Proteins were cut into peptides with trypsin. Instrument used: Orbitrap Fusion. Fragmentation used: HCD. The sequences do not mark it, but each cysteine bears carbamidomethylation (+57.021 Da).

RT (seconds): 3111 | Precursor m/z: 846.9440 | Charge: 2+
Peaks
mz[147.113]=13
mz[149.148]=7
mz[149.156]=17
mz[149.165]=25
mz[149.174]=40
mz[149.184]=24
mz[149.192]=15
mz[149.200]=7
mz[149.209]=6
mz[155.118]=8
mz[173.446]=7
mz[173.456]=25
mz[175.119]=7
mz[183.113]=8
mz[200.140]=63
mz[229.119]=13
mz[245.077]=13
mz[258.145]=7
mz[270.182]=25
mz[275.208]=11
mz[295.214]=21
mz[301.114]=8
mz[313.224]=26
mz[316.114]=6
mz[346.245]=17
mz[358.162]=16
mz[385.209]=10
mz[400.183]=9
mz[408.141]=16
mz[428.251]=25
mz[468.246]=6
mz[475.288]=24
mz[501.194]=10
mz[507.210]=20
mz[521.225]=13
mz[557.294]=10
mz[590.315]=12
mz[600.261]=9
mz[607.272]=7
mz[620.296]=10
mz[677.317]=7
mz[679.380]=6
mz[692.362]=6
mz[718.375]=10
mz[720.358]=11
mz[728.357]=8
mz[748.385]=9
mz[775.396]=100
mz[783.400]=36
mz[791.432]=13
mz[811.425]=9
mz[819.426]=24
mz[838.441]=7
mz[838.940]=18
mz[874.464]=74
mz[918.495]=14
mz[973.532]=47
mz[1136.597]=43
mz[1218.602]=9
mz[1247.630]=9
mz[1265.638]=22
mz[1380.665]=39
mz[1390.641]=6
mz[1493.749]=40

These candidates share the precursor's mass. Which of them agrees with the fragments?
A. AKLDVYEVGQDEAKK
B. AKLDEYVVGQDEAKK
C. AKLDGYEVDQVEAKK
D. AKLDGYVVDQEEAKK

Answer: B
Matching b and y ions: 18 for A, 22 for B, 12 for C and 12 for D.

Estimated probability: 0.99
Ions assigned: [(147.113, "y1"), (275.208, "y2"), (346.245, "y3"), (475.288, "y4"), (590.315, "y5"), (718.375, "y6"), (775.396, "y7"), (874.464, "y8"), (973.532, "y9"), (1136.597, "y10"), (1265.638, "y11"), (1380.665, "y12"), (1493.749, "y13"), (811.425, "y14^2+"), (200.140, "b2"), (313.224, "b3"), (428.251, "b4"), (557.294, "b5"), (720.358, "b6"), (819.426, "b7"), (918.495, "b8"), (1218.602, "b11"), (1247.630, "y11-H2O"), (183.113, "b2-NH3"), (295.214, "b3-H2O"), (692.362, "a6"), (791.432, "a7"), (229.119, "int LD"), (245.077, "int DE"), (301.114, "int GQD"), (316.114, "int DEA"), (358.162, "int LDE"), (400.183, "int VGQD"), (408.141, "int DEY"), (507.210, "int DEYV"), (521.225, "int LDEY")]